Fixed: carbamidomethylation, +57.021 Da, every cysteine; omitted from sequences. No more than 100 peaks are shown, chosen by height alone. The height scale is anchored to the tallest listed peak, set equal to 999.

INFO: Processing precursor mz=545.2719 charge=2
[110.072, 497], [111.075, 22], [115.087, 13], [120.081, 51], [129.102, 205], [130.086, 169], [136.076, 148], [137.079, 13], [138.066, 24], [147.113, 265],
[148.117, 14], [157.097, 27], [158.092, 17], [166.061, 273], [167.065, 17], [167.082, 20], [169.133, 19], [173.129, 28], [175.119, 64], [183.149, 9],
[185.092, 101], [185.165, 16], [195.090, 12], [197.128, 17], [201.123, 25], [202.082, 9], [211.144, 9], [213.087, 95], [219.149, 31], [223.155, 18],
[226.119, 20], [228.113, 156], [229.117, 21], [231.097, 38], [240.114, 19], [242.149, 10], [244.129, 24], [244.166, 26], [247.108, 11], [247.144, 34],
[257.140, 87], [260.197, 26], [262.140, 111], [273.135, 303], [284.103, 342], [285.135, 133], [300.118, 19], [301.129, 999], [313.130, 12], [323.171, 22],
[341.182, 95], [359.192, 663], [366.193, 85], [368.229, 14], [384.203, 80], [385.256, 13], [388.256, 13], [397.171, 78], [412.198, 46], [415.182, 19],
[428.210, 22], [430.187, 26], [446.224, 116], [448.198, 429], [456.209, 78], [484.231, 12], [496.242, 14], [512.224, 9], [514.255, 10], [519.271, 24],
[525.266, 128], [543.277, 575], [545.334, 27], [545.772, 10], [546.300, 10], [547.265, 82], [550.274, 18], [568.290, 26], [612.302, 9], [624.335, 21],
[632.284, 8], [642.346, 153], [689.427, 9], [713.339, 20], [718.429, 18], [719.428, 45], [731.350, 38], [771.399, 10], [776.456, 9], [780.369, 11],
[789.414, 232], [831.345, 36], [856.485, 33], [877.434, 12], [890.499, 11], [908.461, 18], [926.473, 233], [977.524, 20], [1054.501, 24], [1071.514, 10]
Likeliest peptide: YHFVPSPDK (99%)
Molecular formula: C52H72N12O14
Calculated monoisotopic mass: 1088.5291 Da
Precursor error: +0.1 ppm
Taxon: Spodoptera frugiperda
Observed mass: 1088.529 Da
Identified fragments: immonium H (110.072), immonium H 13C (111.075), immonium F (120.081), y1-H2O (129.102), y1-NH3 (130.086), immonium Y (136.076), immonium Y 13C (137.079), y1 (147.113), y1 13C (148.117), internal-PS-CO (157.097), internal-PS-H2O (167.082), internal-VP-CO (169.133), internal-PS (185.092), internal-VP (197.128), internal-PD (213.087), internal-FV-CO (219.149), y2-H2O (244.129), internal-FV (247.144), internal-HF-CO (257.140), y2 (262.140), a2 (273.135), internal-HF (285.135), internal-SPD (300.118), b2 (301.129), y3-H2O (341.182), y3 (359.192), internal-HFV (384.203), internal-PSPD (397.171), y4-H2O (428.210), b3-H2O (430.187), y4 (446.224), b3 (448.198), a4 (519.271), y5-H2O (525.266), y5 (543.277), b4 (547.265), y6-H2O (624.335), y6 (642.346), b6-H2O (713.339), b6 (731.350), y7-H2O (771.399), y7 (789.414), y8-H2O (908.461), y8 (926.473)

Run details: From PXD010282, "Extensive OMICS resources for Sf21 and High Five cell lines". Organisms in this study: Spodoptera frugiperda and Trichoplusia ni. The sample: strain: Sf21; material: cells; extract: tryptic peptides, high pH reversed-phase prefractionated; method: MaxQuant Andromeda peak list, HCD FTMS. The proteins were cleaved with trypsin. These are deconvoluted peaks, so an ion of higher charge, the precursor included, can appear at its 1+ m/z.